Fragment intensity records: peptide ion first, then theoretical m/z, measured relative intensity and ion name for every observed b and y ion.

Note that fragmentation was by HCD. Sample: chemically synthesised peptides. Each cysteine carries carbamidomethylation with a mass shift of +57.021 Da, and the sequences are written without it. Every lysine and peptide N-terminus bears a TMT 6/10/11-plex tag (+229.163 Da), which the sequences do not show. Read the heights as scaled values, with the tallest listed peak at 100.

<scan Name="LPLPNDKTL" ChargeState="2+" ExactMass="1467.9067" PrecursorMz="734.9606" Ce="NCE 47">
<mzs>343.254 590.407 916.530 440.307 553.391 705.434 819.477 1126.667 1029.614 458.769 879.514 233.150</mzs>
<intensities>100 35 28 23 11 8 8 5 3 2 2 1</intensities>
<annotation>"b1" "y3" "y6" "b2" "b3" "y4" "y5" "y8" "y7" "y6^2" "b6" "y2"</annotation>
</scan>

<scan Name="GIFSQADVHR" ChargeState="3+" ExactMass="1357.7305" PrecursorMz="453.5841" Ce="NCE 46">
<mzs>400.276 287.192 175.119 411.246 547.344 312.178 526.273 597.310 634.376 156.593 206.127 725.369 812.401</mzs>
<intensities>100 94 56 33 32 18 12 10 6 5 2 2 1</intensities>
<annotation>"b2" "b1" "y1" "y3" "b3" "y2" "y4" "y5" "b4" "y2^2" "y3^2" "y6" "y7"</annotation>
</scan>

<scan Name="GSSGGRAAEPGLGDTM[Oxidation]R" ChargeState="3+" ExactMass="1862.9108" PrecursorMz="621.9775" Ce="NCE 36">
<mzs>721.365 501.762 175.119 366.204 423.202 771.889 578.799 862.409 635.341 663.852 437.241 845.407 431.708 575.299 401.722 461.256 518.277 765.356 1002.517 287.192 374.224 550.288</mzs>
<intensities>100 62 18 18 17 15 12 12 11 8 6 6 5 5 3 3 3 3 3 2 2 2</intensities>
<annotation>"b14^2" "b9^2" "y1" "b6^2" "y3" "b15^2" "b11^2" "y8" "b12^2" "b13^2" "b8^2" "b16^2" "y8^2" "b5" "b7^2" "b3" "b4" "y7" "b9" "b1" "b2" "b10^2"</annotation>
</scan>

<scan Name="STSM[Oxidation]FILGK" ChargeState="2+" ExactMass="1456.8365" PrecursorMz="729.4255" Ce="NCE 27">
<mzs>433.297 546.381 317.202 376.276 912.470 418.250 659.465 806.534 1025.554 799.386 652.317 505.282 1141.649 477.288 1082.575 953.569</mzs>
<intensities>100 76 40 34 34 32 32 27 27 19 18 17 12 11 8 7</intensities>
<annotation>"y2" "y3" "b1" "y1" "b6" "b2" "y4" "y5" "b7" "b5" "b4" "b3" "y8" "y6^2" "b8" "y6"</annotation>
</scan>